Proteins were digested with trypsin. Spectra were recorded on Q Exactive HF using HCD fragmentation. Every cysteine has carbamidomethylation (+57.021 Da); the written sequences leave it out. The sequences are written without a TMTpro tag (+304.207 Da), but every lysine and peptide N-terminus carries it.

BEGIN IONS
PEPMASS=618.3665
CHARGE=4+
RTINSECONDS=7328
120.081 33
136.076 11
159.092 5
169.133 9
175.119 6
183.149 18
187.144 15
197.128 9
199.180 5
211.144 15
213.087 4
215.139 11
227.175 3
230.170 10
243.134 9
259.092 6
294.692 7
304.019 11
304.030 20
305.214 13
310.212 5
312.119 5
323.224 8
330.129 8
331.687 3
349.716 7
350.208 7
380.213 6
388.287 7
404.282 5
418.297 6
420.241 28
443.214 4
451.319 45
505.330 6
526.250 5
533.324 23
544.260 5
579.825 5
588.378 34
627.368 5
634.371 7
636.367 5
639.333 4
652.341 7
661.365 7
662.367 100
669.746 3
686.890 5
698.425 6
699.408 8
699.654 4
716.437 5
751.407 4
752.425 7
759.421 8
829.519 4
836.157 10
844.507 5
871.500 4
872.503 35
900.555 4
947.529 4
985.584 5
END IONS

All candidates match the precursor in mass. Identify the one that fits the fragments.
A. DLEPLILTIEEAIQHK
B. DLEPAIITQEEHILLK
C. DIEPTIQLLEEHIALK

Candidate A. The counts of b and y ions that match are 15 for A, 5 for B and 5 for C.

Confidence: high, 99%
Fragment assignments: 183.15 -> int(PL-CO), 187.14 -> int(LT-CO), 197.13 -> int(LT-H2O), 199.18 -> int(LI-CO), 211.14 -> int(PL), 215.14 -> int(LT), 227.18 -> int(LI), 243.13 -> int(LE), 259.09 -> int(EE), 294.69 -> y2^2+, 305.21 -> whole tag, 312.12 -> int(EEA-H2O), 330.13 -> int(EEA), 350.21 -> y3-NH3^2+, 420.24 -> b1, 443.21 -> int(IEEA), 451.32 -> y1, 505.33 -> a2, 533.32 -> b2, 579.83 -> y7^2+, 588.38 -> y2, 634.37 -> a3, 636.37 -> y8^2+, 662.37 -> b3, 686.89 -> y9^2+, 698.43 -> y3-H2O, 699.41 -> y3-NH3, 716.44 -> y3, 759.42 -> b4, 829.52 -> y4, 844.51 -> a5, 872.50 -> b5, 900.56 -> y5, 985.58 -> b6